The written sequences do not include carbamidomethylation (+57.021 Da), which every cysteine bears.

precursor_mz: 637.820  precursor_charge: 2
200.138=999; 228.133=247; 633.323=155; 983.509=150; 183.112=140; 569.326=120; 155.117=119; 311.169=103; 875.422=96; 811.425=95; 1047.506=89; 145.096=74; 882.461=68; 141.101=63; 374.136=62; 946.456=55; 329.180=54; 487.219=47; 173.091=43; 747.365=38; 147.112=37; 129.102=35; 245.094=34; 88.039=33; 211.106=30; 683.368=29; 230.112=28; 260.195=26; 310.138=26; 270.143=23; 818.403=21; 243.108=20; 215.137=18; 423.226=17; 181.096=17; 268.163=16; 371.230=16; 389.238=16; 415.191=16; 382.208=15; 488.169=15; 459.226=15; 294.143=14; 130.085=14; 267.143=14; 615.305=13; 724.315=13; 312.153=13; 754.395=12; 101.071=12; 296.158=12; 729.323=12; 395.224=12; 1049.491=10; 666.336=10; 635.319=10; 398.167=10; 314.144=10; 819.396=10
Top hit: NITAGANPM[+15.9949]EIK
Confidence: 99%
Other possibilities: none in contention
Modified residues: oxidation on M9
Formula: C53H91N15O19S
Share of listed intensity explained: 81%
Cleavages seen: 9 of 11
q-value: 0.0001
Protein match: Chaperonin GroEL (groEL, A0A0K2G9S5)
Species: Nitrospira moscoviensis
Precursor neutral mass: 1273.625 Da
Order not shown by the fragments: N1-I2, P8-M9
Fragment ions: 147.112 (y1+), 260.195 (y2+), 389.238 (y3+), 633.323 (y5+), 747.365 (y6+), 818.403 (y7+), 875.422 (y8+), 946.456 (y9+), 1047.506 (y10+), 228.133 (b2+), 329.180 (b3+), 129.102 (y1-H2O+), 130.085 (y1-NH3+), 371.230 (y3-H2O+), 569.326 (y5-CH4SO+), 683.368 (y6-CH4SO+), 811.425 (y8-CH4SO+), 882.461 (y9-CH4SO+), 983.509 (y10-CH4SO+), 211.106 (b2-NH3+), 311.169 (b3-H2O+), 312.153 (b3-NH3+), 382.208 (b4-H2O+), 200.138 (a2+), 145.096 (TA-CO internal), 173.091 (TA internal), 215.137 (IT internal), 230.112 (TAG internal), 243.108 (GAN internal), 245.094 (PM[+15.9949] internal), 314.144 (AGAN internal), 374.136 (PM[+15.9949]E internal), 487.219 (PM[+15.9949]EI internal)

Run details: Sample source (organism): Nitrospira moscoviensis. Digestion enzyme: trypsin. Recorded on Q Exactive.